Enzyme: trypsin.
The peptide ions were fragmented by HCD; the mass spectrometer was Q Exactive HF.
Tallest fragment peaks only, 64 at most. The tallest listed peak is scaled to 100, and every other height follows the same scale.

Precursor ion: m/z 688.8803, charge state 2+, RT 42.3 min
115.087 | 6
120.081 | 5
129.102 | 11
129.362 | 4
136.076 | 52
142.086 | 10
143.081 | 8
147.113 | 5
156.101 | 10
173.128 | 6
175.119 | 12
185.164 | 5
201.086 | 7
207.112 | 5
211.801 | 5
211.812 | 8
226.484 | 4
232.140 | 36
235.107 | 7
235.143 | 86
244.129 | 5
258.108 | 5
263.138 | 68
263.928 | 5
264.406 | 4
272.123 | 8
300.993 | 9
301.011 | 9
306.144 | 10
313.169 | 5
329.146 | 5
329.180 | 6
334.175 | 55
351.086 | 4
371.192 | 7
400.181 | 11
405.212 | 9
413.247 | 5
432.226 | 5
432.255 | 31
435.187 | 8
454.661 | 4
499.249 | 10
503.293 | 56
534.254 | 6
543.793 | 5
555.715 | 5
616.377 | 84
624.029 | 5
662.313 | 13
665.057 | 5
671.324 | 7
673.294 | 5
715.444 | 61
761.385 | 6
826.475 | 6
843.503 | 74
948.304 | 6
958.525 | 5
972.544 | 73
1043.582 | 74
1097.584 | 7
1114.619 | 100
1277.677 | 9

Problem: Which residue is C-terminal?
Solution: It is arginine (R).

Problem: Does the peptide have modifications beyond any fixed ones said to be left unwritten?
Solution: Yes. To report: lactylation on K10.

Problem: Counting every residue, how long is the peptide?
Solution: Residues: 12.

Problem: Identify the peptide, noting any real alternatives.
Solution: VYAAEQVLAK(+72.02)GR - 90%

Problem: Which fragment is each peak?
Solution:
  1114.619 y10
  235.143 a2
  616.377 y5
  1043.582 y9
  843.503 y7
  972.544 y8
  263.138 b2
  715.444 y6
  503.293 y4
  334.175 b3
  136.076 immonium Y
  232.140 y2
  432.255 y3
  662.313 b6
  175.119 y1
  400.181 internal AAEQ
  306.144 internal YAA
  405.212 b4
  1277.677 y11
  143.081 internal AA
  435.187 internal YAAE
  272.123 internal AAE
  201.086 internal AE
  235.107 internal YA
  1097.584 y10-NH3
  329.180 internal AK(+72.02)G
  826.475 y7-NH3
  115.087 internal AA-CO
  761.385 b7
  534.254 b5
  207.112 internal YA-CO
  258.108 internal EQ
  329.146 internal AEQ